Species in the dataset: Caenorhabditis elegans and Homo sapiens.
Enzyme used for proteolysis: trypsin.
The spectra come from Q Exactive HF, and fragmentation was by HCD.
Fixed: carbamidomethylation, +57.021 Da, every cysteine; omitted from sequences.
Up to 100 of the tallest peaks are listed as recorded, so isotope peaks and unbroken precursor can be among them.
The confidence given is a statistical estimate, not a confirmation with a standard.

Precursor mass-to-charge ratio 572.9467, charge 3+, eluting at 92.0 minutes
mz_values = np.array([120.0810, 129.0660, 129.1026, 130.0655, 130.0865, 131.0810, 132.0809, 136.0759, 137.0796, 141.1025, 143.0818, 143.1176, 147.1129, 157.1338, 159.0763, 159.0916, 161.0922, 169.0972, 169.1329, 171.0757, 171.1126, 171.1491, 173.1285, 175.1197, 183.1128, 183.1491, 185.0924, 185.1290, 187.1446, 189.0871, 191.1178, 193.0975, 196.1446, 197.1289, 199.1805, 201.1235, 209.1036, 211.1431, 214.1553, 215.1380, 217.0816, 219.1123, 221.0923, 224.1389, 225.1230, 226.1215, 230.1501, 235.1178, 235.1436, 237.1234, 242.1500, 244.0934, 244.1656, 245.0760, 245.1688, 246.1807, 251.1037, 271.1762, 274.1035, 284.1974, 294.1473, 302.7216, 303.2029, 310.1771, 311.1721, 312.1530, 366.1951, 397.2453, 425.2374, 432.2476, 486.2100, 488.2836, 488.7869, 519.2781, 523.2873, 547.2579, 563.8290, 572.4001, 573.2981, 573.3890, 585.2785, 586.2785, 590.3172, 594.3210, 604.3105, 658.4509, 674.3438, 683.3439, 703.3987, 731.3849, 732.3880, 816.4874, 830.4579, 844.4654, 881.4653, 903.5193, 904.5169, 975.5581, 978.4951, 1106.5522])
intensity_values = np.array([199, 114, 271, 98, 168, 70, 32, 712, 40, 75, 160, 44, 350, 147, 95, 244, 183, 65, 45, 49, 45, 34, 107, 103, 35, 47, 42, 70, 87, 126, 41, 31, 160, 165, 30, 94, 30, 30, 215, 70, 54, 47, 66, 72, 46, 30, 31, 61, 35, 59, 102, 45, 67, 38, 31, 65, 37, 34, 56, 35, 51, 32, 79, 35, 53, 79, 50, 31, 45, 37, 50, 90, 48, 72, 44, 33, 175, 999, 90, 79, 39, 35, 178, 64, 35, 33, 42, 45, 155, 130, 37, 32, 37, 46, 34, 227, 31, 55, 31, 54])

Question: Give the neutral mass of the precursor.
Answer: 1715.818 Da = 3 × (m/z − 1.00728).

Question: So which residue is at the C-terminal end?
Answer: Lysine, written K.

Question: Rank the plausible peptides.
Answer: STYGTTDFIHANYVK (0.99)

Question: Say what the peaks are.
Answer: 120.0810 (immonium F), 129.1026 (y1-18), 130.0865 (y1-17), 136.0759 (immonium Y), 137.0796 (immonium Y isotope), 147.1129 (y1), 161.0922 (a2), 171.0757 (b2-18), 189.0871 (b2), 246.1807 (y2), 366.1951 (y6(2+)), 486.2100 (int. HANY), 523.2873 (y4), 594.3210 (y5), 604.3105 (y10(2+)), 674.3438 (y12-18(2+)), 683.3439 (y12(2+)), 731.3849 (y6), 732.3880 (y6 isotope), 844.4654 (y7), 1106.5522 (y9)
Probable second peptide in the scan: QISLLASEGVK, charge 2, m/z 572.83; its peaks: 242.1500 (b2), 303.2029 (y3), 432.2476 (y4), 519.2781 (y5), 590.3172 (y6), 703.3987 (y7), 816.4874 (y8), 903.5193 (y9)